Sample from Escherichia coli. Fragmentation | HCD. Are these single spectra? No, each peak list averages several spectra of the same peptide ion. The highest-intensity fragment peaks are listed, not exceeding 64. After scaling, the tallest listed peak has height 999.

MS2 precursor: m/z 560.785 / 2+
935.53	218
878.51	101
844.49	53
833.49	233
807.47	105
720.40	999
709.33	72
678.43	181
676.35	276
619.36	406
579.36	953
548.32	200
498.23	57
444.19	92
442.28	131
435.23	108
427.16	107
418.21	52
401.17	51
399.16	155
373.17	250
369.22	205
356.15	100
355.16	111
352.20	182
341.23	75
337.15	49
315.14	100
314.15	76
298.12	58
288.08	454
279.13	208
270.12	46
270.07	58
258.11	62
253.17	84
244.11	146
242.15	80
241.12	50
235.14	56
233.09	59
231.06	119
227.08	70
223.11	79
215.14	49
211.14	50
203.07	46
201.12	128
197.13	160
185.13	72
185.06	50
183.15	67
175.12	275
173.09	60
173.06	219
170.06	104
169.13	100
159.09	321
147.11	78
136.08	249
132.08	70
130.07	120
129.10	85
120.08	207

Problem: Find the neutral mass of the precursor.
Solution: 1119.555 Da; that is (m/z − 1.00728) times 2.

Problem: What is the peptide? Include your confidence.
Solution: GN[+0.9840]DITALRPY
Confidence: 99%

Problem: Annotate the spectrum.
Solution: 279.13 = y2; 435.23 = y3; 548.32 = y4; 619.36 = y5; 720.40 = y6; 833.49 = y7; 173.06 = b2; 288.08 = b3; 401.17 = b4; 418.21 = y3-NH3; 270.07 = b3-H2O; 373.17 = a4; 341.23 = int. ALR; 442.28 = int. TALR; 136.08 = Y immonium

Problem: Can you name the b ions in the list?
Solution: b2, b3 and b4.

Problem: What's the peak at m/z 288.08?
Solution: m/z 288.08 is assigned as b3, that is, the first 3 residues (GND), charge 1+.